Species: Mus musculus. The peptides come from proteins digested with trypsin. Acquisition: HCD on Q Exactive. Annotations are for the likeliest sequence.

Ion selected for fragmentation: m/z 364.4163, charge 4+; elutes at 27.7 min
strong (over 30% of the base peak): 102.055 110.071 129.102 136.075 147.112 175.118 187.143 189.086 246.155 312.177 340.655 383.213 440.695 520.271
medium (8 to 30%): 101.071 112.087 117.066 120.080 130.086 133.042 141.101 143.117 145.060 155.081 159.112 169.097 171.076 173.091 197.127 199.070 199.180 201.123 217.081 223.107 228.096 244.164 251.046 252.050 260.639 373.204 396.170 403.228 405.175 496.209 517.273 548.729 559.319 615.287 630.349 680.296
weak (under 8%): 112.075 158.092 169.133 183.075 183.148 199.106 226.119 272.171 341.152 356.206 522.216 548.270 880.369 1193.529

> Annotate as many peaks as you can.
y1 (175.12), y2 (246.16), y3 (383.21), y4 (520.27), y4²⁺ (260.64), y5 (680.30), y5²⁺ (340.66), y6²⁺ (405.18), y7²⁺ (440.70), y9²⁺ (548.73), b2 (145.06), y1-NH3 (158.09), y6-H2O²⁺ (396.17), y8-H2O²⁺ (496.21), b3-H2O (228.10), a2 (117.07), immonium E (102.06), immonium H (110.07), immonium R-NH3 (112.09), immonium C(cam) (133.04)

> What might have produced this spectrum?
GSTISEAEC[+57.0215]HHAR 0.99